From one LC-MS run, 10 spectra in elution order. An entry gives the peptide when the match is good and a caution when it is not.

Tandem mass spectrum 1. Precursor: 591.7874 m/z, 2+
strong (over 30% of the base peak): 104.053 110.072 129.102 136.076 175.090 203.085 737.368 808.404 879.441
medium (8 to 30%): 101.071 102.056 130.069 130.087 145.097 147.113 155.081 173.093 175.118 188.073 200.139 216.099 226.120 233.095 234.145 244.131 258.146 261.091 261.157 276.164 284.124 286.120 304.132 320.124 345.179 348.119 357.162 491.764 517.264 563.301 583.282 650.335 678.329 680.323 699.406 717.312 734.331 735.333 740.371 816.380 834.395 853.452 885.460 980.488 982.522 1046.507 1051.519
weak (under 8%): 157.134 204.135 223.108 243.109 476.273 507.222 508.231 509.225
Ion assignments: no ion series assigned
Assignment: no confident match
Observed mass: 1181.560 Da

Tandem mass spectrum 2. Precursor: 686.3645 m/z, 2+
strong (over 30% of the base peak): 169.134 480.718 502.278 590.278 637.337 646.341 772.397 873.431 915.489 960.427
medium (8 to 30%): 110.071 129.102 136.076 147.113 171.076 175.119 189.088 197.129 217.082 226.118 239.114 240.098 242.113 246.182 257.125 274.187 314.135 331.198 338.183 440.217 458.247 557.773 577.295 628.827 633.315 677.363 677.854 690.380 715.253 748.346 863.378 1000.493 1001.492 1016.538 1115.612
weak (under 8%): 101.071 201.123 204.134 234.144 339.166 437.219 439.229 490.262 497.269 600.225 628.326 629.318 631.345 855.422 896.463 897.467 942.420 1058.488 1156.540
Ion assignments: a1 101.07; y1-H2O 129.10; y1 147.11; b2-H2O 239.11; b2-NH3 240.10; y2 246.18; b2 257.13; b3-H2O 338.18; b3-NH3 339.17; parent-H2O 2+ 677.36; parent-NH3 2+ 677.85; y9 1016.54; y10 1115.61
Assignment: QQVNDKLANDVK [85%]
Molecular formula: C57H98N18O21
Theoretical neutral mass: 1370.7154 Da
Cleavages seen: 4 of 11
Observed mass: 1370.714 Da

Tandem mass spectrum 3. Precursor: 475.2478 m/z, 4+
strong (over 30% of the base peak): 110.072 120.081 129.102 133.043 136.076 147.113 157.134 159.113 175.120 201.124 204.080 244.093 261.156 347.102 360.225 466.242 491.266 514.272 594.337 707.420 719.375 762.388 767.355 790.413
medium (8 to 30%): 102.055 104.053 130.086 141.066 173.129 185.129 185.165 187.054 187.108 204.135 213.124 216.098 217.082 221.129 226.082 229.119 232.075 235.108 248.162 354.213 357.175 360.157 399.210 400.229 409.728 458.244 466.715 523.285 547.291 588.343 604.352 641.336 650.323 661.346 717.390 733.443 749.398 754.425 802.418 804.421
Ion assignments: no ion series assigned
Assignment: no reliable match
Observed mass: 1896.962 Da

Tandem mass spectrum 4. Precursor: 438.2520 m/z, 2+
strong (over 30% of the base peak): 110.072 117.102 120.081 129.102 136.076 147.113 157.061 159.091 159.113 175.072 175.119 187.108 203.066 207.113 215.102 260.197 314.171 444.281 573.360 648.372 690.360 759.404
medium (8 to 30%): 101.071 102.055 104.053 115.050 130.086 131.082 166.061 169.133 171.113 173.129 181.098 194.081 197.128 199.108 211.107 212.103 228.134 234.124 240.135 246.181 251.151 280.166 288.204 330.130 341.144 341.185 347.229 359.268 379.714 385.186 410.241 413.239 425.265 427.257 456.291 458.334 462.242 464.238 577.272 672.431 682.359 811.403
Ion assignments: immonium Q 101.07; immonium F 120.08; y1-H2O 129.10; y1-NH3 130.09; y1 147.11; b2-NH3 211.11; b2 228.13; y2 246.18; y3 347.23; y7-H2O 2+ 379.71; y4-NH3 427.26; y4 444.28; y6 648.37; y7-NH3 759.40
Assignment: VQGFPTVK [90%]
Molecular formula: C41H66N10O11
Theoretical neutral mass: 874.4913 Da
Cleavages seen: 5 of 7
Source protein: Thioredoxin domain-containing protein (DPMN_031692, A0A9D4M3L0)
Location: 340-347
Observed mass: 874.489 Da

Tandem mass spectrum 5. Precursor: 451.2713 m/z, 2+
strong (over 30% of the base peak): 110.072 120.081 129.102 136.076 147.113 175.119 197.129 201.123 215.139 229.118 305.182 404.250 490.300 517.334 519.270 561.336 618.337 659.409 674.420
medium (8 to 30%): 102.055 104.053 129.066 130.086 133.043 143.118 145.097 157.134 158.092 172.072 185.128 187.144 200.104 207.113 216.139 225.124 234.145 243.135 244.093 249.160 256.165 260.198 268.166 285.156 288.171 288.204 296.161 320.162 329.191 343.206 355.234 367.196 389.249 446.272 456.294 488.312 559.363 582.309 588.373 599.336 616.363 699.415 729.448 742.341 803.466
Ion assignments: a1 102.06; y1-H2O 129.10; y1-NH3 130.09; y1 147.11; a2 215.14; b2-H2O 225.12; y2 234.15; b2 243.14; internal LAA 256.17; b3-H2O 296.16; y3 305.18; internal AALV 355.23; b4-H2O 367.20; y4 404.25; y5 517.33; y6 588.37; y7 659.41
Assignment: ELAALVASK [99%]
Molecular formula: C40H72N10O13
Theoretical neutral mass: 900.5280 Da
Cleavages seen: 7 of 8
Source protein: 26S proteasome non-ATPase regulatory subunit 1/RPN2 N-terminal domain-containing protein (DPMN_138149, A0A9D4G390)
Location: 59-67
Observed mass: 900.528 Da

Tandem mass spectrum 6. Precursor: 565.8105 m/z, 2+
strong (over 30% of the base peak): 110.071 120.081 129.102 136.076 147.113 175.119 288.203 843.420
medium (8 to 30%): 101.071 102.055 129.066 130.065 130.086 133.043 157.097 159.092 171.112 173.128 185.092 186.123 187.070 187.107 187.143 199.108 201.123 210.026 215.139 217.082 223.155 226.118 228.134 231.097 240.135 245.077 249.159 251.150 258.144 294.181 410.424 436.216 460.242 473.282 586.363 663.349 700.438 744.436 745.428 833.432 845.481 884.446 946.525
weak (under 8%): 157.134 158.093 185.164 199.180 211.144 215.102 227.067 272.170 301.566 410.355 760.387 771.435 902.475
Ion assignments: immonium E 102.06; y1-NH3 158.09; y1 175.12; a2 187.14; b2 215.14; y2 288.20; y6 760.39; b7 843.42
Assignment: TLRDELDLR [60%]
Observed mass: 1129.606 Da

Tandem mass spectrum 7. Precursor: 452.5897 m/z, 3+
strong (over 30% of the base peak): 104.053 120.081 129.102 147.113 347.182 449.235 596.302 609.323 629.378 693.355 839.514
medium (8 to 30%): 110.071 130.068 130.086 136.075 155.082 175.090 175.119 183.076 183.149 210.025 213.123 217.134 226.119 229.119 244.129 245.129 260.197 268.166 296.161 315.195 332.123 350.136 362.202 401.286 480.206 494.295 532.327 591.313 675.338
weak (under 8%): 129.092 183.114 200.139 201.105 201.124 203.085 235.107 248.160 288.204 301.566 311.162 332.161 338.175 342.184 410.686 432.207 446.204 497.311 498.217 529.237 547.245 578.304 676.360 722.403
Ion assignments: immonium M 104.05; a2 175.09; y1 175.12; b2 203.09; y2 288.20; y5 2+ 315.20; y3 401.29; y4 532.33; y5 629.38; y7 839.51
Assignment: MAADKPIPMLIR [98%]
Molecular formula: C60H106N16O15S2
Theoretical neutral mass: 1354.7465 Da
Cleavages seen: 7 of 11
Source protein: RanBD1 domain-containing protein (DPMN_001463, A0A9D4RSV9)
Location: 364-375
Observed mass: 1354.747 Da

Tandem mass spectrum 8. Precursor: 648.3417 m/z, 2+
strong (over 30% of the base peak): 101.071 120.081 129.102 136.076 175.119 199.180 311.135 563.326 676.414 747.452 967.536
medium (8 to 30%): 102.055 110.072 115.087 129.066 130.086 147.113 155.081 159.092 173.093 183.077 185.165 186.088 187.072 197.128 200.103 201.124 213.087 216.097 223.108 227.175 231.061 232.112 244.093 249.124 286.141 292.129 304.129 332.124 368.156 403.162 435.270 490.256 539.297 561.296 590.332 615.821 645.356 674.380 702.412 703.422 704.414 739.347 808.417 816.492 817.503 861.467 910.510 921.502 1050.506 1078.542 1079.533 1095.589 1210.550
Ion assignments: immonium Q 101.07; a1 102.06; immonium F 120.08; immonium Y 136.08; a2 173.09; y1 175.12; b2-H2O 183.08; internal QG 186.09; internal AQ 200.10; internal GYA 292.13; b3-H2O 311.14; b4-H2O 368.16; y3 435.27; y4 563.33; y5 676.41; y6 747.45; y7 910.51; y8 967.54; y9 1095.59
Assignment: EAQGYAIQFIR [99%]
Molecular formula: C59H90N16O17
Theoretical neutral mass: 1294.6670 Da
Cleavages seen: 8 of 10
Source protein: Alpha/beta hydrolase fold-3 domain-containing protein (DPMN_090613, A0A9D4KZ20)
Location: 310-320
Observed mass: 1294.669 Da

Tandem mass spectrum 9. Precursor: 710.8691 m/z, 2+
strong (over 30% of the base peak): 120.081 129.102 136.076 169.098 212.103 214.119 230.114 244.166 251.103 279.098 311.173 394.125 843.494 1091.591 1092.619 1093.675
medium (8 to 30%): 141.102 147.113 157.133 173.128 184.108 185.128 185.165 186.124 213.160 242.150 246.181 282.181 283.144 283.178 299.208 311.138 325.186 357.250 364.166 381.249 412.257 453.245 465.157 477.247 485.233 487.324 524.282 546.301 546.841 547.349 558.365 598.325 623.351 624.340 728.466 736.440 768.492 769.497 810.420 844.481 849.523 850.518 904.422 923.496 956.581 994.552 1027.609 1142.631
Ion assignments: no ion series assigned
Assignment: not identified
Observed mass: 1419.724 Da

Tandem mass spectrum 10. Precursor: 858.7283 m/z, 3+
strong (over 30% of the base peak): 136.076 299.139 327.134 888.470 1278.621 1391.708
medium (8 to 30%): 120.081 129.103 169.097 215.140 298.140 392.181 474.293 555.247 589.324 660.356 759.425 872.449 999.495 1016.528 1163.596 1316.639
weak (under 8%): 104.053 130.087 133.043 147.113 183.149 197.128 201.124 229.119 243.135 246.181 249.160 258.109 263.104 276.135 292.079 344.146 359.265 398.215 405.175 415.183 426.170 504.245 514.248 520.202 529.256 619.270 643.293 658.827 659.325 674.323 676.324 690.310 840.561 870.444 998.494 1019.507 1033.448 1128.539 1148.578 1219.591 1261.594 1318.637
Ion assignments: no ion series assigned
Assignment: unidentified
Observed mass: 2573.163 Da

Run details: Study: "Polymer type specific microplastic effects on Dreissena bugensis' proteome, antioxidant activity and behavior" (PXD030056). This one is from Dreissena rostriformis bugensis. Sample details: material: digestive gland. Digestion was done with trypsin. The mass spectrometer was Q Exactive HF-X.